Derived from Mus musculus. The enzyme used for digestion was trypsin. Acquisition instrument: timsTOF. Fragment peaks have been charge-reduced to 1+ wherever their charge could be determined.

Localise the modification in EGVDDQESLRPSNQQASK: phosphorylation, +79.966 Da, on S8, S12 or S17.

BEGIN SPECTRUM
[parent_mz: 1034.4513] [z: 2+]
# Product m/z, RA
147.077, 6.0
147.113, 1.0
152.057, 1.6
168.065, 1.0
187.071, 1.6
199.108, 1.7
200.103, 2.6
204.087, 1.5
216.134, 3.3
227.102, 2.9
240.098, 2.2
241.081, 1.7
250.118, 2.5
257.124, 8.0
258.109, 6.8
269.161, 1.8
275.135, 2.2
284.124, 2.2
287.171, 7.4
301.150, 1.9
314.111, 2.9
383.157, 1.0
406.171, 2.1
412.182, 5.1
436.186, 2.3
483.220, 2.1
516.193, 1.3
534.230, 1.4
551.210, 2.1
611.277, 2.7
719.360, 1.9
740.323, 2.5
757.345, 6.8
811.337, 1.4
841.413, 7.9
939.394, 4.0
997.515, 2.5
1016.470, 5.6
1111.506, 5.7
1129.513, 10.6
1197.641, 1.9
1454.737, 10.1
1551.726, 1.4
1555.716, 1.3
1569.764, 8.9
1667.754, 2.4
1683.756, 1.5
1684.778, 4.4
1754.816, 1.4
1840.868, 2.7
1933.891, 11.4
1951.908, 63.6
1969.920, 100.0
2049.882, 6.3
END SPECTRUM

The location is S17: EGVDDQESLRPSNQQAS(+79.97)K. When tested against y2+ at 314.111 and b15+ at 1683.756, the placement at S17 holds and the placement at S12 does not. Putting the modification on S17 matches y2+ at 314.111, y8+ at 939.394 and b10+ at 1129.513; putting it on S8 does not.

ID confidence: secure, 99%
Assigned peaks: y1+ at 147.113, y2+ at 314.111, y8+ at 939.394, y14+ at 1667.754, b2+ at 187.071, b5+ at 516.193, b10+ at 1129.513, b15+ at 1683.756, y2-H3PO4+ at 216.134, y3-H3PO4+ at 287.171, y8-H3PO4+ at 841.413, y9-H3PO4+ at 997.515, y11-H3PO4+ at 1197.641, y13-H3PO4+ at 1454.737, y14-H3PO4+ at 1569.764, y15-H3PO4+ at 1684.778, y17-H3PO4+ at 1840.868, b4-H2O+ at 383.157, b10-H2O+ at 1111.506